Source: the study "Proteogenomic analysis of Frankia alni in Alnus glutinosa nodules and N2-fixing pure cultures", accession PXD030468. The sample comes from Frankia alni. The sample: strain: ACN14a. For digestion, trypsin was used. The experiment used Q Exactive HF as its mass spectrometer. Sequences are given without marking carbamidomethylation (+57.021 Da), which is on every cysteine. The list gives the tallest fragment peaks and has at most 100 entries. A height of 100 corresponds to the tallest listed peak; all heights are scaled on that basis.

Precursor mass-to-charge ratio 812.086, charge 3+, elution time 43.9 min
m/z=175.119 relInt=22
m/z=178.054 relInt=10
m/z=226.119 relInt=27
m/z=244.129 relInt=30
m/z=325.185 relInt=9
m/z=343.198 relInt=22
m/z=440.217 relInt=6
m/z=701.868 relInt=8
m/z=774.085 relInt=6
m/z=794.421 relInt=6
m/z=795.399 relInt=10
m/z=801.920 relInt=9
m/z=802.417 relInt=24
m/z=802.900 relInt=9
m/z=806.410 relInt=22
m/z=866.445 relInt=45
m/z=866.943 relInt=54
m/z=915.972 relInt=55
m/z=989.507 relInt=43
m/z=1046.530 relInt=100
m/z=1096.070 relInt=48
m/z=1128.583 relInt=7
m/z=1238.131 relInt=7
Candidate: DKVNFVETVSANREPFIQQGR
Estimated confidence: high, 90%
Mods: none | Elemental formula: C106H168N32O34 | Explained intensity: 88% | Organism: Frankia alni | Precursor neutral mass: 2433.236 Da | Order taken from the database: D1-K2, T8-V9, S10-E14, P15-G20
Explained peaks:
- 1046.530: y18++
- 915.972: y16++
- 866.943: y15++ iso1
- 1096.070: y19++
- 866.445: y15++
- 989.507: y17++
- 244.129: b2
- 226.119: b2-H2O
- 175.119: y1
- 806.410: precursor-NH3+++
- 343.198: b3
- 795.399: b14++
- 801.920: y14++
- 325.185: b3-H2O
- 701.868: y12++
- 440.217: b4-NH3